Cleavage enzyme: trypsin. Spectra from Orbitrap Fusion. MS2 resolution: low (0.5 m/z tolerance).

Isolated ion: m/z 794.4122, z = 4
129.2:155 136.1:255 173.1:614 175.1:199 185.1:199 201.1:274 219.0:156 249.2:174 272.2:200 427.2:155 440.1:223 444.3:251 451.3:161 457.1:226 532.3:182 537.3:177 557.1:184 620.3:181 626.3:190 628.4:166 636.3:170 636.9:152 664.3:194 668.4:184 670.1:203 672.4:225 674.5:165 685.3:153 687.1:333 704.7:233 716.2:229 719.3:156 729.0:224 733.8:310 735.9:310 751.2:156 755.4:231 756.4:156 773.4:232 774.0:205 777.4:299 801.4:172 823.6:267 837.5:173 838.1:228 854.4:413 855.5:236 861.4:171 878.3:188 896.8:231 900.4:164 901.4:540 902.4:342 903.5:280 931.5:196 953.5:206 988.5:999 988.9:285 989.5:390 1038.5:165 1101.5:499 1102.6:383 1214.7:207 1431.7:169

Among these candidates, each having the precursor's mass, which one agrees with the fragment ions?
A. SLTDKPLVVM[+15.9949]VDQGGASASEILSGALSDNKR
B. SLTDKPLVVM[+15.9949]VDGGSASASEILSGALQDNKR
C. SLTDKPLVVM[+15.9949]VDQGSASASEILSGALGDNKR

SLTDKPLVVM[+15.9949]VDGGSASASEILSGALQDNKR, choice B. The counts of b and y ions that match are 11 for A, 19 for B and 14 for C.

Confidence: 0.99
Labelled peaks:
ion	m/z
y1 +R	175.1
y4 +DNK	532.3
y6 +LQ	773.4
y8 +GA	901.4
y8^2+	451.3
y9 +S	988.5
y10 +L	1101.5
y11 +I	1214.7
y12^2+ +E	672.4
y19^2+	931.5
y20^2+ +D	988.9
y21^2+ +V	1038.5
b2 +SL	201.1
b7	755.4
b8 +V	854.4
b9 +V	953.5
a2	173.1
b17^2+ or b8-NH3	837.5
b8 M+1	855.5
y10 M+1	1102.6